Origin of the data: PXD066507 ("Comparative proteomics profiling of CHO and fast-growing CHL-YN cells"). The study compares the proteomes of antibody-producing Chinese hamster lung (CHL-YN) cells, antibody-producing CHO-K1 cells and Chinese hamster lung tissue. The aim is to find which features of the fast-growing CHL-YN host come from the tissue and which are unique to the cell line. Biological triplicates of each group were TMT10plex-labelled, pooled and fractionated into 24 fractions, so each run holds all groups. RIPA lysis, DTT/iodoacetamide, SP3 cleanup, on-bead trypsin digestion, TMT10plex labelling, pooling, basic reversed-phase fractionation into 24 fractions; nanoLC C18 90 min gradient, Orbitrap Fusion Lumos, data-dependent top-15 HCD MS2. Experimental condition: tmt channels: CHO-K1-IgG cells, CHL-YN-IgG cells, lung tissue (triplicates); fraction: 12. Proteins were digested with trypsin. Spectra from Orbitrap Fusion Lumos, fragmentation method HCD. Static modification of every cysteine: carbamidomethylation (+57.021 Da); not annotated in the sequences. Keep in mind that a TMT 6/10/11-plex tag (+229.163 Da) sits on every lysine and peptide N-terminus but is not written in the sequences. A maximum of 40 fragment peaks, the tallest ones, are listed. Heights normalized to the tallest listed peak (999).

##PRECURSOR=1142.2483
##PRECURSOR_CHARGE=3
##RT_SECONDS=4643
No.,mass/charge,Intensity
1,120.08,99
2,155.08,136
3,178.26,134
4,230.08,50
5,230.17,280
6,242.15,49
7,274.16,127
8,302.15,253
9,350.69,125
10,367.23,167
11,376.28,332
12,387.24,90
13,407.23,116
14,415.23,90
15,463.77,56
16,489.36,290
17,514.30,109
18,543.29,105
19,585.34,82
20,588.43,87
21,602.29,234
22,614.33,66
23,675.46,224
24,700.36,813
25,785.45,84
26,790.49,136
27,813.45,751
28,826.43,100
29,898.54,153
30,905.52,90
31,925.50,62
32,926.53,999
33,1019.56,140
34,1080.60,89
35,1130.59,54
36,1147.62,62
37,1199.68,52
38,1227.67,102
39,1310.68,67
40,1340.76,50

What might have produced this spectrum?
  HFADLLPGFLQAVNDSCYQNDDSVLK (prob. 0.99)

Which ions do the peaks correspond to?
120.08 [imm F], 155.08 [internal PG], 230.08 [internal ND], 230.17 [cleaved tag], 242.15 [internal LQ], 302.15 [internal PGF], 350.69 [b4++], 367.23 [b1], 376.28 [y1], 407.23 [b5++], 415.23 [internal LPGF], 463.77 [b6++], 489.36 [y2], 514.30 [b2], 543.29 [internal PGFLQ], 585.34 [b3], 588.43 [y3], 614.33 [internal PGFLQA], 675.46 [y4], 700.36 [b4], 785.45 [a5], 790.49 [y5], 813.45 [b5], 898.54 [a6], 905.52 [y6], 926.53 [b6], 1019.56 [y7], 1080.60 [b8], 1130.59 [y8-NH3], 1147.62 [y8], 1199.68 [a9], 1227.67 [b9], 1310.68 [y9], 1340.76 [b10]

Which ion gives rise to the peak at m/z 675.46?
m/z 675.46 is due to y4, that is, the last 4 residues (SVLK), charge 1+.

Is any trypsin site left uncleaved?
No missed sites.

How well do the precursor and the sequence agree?
Using the theoretical m/z of 1142.2464, one obtains an error of +1.6 ppm.

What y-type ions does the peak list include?
y1, y2, y3, y4, y5, y6, y7, y8 and y9.